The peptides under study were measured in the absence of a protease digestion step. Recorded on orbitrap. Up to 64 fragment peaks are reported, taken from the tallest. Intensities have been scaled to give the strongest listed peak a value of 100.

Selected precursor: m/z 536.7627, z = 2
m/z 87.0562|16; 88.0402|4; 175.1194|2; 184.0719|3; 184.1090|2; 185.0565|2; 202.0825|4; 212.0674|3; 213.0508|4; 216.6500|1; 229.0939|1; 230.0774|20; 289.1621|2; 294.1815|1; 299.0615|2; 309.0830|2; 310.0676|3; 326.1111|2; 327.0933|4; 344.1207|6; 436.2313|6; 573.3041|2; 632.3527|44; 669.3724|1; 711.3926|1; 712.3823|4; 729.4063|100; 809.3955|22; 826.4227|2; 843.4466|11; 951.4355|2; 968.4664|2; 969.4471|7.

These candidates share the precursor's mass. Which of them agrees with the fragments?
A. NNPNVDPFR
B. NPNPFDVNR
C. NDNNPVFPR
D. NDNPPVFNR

D, peptide NDNPPVFNR. Compare the matched b and y ions: 2 for A, 2 for B, 5 for C and 8 for D.

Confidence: near certain, 99%
Marked peaks:
- y6, 729.4063
- y5, 632.3527
- b2, 230.0774
- a1, 87.0562
- y7, 843.4466
- b3, 344.1207
- y3, 436.2313
- a2, 202.0825
- D immonium, 88.0402
- b2-17, 213.0508
- b3-17, 327.0933
- y6-17, 712.3823
- b2-18, 212.0674
- y1, 175.1194
- y7-17, 826.4227
- y2, 289.1621
- b3-18, 326.1111
- internal PPV, 294.1815